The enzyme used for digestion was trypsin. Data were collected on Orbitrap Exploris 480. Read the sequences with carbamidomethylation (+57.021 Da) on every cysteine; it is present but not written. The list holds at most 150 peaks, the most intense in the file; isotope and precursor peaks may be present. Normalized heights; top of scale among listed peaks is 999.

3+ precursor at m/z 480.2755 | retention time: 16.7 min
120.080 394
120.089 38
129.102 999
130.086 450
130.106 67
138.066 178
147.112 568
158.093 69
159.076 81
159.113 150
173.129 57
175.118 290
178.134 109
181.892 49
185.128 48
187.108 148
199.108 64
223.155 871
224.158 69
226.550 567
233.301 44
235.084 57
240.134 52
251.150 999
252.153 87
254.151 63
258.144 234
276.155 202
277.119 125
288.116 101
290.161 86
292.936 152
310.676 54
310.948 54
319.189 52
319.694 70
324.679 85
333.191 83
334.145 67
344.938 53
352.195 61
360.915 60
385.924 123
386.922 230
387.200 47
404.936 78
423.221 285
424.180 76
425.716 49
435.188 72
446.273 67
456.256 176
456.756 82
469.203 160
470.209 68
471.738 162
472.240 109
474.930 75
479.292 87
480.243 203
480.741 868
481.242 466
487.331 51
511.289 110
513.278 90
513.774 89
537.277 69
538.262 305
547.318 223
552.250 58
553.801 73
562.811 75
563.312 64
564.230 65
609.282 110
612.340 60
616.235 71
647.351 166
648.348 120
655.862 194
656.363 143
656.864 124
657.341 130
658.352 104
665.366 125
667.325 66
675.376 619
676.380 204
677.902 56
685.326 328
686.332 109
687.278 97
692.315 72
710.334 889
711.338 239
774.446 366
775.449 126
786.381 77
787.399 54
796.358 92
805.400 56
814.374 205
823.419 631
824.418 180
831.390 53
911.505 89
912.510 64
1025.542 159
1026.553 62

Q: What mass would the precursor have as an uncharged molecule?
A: 1437.805 Da; that is (m/z − 1.00728) times 3.

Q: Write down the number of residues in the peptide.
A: A total of 13 residues.

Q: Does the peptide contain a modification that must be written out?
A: No, none.

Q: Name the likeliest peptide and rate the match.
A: KSVVNHVQTSLAR
Estimated confidence: 0.99

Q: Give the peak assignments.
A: 675.38 (y(6)), 774.45 (y(7)), 175.12 (y(1)), 547.32 (y(5)), 676.38 (y(6) isotope), 655.86 (y(12)^2), 456.26 (y(8)^2), 647.35 (b(6)-H2O), 1025.54 (y(9)), 656.36 (y(12)^2 isotope), 775.45 (y(7) isotope), 665.37 (b(6)), 656.86 (y(12)^2 2nd isotope), 648.35 (b(6)-H2O isotope), 511.29 (b(5)-NH3), 513.28 (y(9)^2), 911.51 (y(8)), 324.68 (b(6)-NH3^2), 333.19 (b(6)^2), 456.76 (y(8)^2 isotope), 562.81 (y(10)^2), 553.80 (y(10)-H2O^2), 158.09 (y(1)-NH3), 446.27 (y(4)), 199.11 (b(2)-NH3), 563.31 (y(10)^2 isotope), 912.51 (y(8) isotope), 1026.55 (y(9) isotope), 612.34 (y(11)^2)

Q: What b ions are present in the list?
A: b6.

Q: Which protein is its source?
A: Alpha-1,4 glucan phosphorylase (DAEQUDRAFT_717076, A0A165M194, Daedalea quercina), residues 62 to 74; it is shared, with other genes numbering 1.

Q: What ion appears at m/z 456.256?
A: At m/z 456.256 the ion is y(8)^2, which denotes the last 8 residues (HVQTSLAR), charge 2+.